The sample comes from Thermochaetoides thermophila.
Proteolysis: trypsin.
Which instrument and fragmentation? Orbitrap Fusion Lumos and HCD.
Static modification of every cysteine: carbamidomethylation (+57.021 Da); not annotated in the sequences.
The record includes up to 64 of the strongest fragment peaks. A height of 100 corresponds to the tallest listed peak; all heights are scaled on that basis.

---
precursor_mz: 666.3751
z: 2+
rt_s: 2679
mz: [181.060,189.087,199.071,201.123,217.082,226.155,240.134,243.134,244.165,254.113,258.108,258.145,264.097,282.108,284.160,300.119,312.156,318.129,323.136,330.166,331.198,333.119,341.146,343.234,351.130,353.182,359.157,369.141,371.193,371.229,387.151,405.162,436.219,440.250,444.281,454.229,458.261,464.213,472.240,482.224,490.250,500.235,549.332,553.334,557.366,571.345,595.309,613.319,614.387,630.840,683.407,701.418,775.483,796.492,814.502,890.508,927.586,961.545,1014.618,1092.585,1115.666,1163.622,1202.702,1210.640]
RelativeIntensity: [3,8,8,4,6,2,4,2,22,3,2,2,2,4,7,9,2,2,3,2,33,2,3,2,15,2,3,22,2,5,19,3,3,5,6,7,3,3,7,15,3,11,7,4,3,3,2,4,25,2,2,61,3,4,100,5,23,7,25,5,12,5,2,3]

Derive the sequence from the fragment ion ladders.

The 2+ precursor ion, m/z 666.3751, has neutral mass 1330.736 Da.

y-ion series, C-terminus onward, starting at 19.018 (water plus a proton):
y2 244.165: +225.147 = a gap, perhaps K + P
y3 331.198: +87.033 = S
y4 444.281: +113.083 = L/I
y5 557.366: +113.085 = L/I
y6 614.387: +57.021 = G
y7 701.418: +87.031 = S
y8 814.502: +113.084 = L/I
y9 927.586: +113.084 = L/I
y10 1014.618: +87.032 = S
y11 1115.666: +101.048 = T
y12 1202.702: +87.036 = S
Gap between the last y ion and the whole peptide (MH+): 129.04 = E

b series, N-terminal residue first, counted from a proton (1.007):
b2 217.082: +216.075 = a gap, perhaps D + T, or E + S
b3 318.129: +101.047 = T
b4 405.162: +87.033 = S

That gives ESTSLLSGLLS(225.147 Da); these steps do not settle the rest. Any L could be I.

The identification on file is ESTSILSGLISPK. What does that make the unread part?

- PK: calculated 225.148, observed 225.147
Whole peptide: calculated 1330.734 Da, measured 1330.736.

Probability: 0.99
Ions assigned:
814.50 → y8
701.42 → y7
331.20 → y3
614.39 → y6
1014.62 → y10
927.59 → y9
244.17 → y2
387.15 → b4-18
1115.67 → y11
500.24 → b5-18
300.12 → b3-18
199.07 → b2-18
189.09 → a2
549.33 → y11-18^2+
444.28 → y4
217.08 → b2
371.23 → int ILSG
796.49 → y8-18
201.12 → int SI
613.32 → b6-18
405.16 → b4
557.37 → y5
258.15 → int LSG
226.16 → y2-18
683.41 → y7-18
318.13 → b3
1202.70 → y12
Looks chimeric with: APAMADQFLVLR (2+, m/z 666.36): b3 240.13, y6 775.48, y7 890.51, y8 961.55, y9 1092.59, y10 1163.62